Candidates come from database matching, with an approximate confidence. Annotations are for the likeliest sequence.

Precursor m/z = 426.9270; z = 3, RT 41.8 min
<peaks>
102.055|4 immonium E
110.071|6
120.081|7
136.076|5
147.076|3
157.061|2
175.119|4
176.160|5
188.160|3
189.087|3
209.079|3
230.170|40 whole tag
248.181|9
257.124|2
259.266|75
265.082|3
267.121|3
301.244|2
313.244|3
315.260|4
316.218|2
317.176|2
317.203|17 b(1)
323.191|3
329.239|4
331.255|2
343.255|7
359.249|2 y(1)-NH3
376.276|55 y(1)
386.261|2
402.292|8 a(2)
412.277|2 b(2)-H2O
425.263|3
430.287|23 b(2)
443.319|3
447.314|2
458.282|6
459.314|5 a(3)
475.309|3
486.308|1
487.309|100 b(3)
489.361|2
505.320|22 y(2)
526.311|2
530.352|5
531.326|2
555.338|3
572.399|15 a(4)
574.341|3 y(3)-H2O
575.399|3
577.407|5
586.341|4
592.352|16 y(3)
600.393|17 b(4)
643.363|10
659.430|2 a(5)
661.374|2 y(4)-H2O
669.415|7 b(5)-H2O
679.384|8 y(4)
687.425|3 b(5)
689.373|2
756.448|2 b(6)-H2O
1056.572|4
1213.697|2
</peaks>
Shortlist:
1) [TMT6plex]-SLGLSSEK[TMT6plex], almost certain, 99%
Mods: a TMT 6/10/11-plex tag on the N-terminus and a TMT 6/10/11-plex tag on K8; Bond coverage: 7 of 7; Order not shown by the fragments: none

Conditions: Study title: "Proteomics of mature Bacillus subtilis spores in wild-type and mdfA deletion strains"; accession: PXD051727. This sample is of Bacillus subtilis PY79 origin. The digestion used trypsin. The instrument used was Orbitrap Fusion.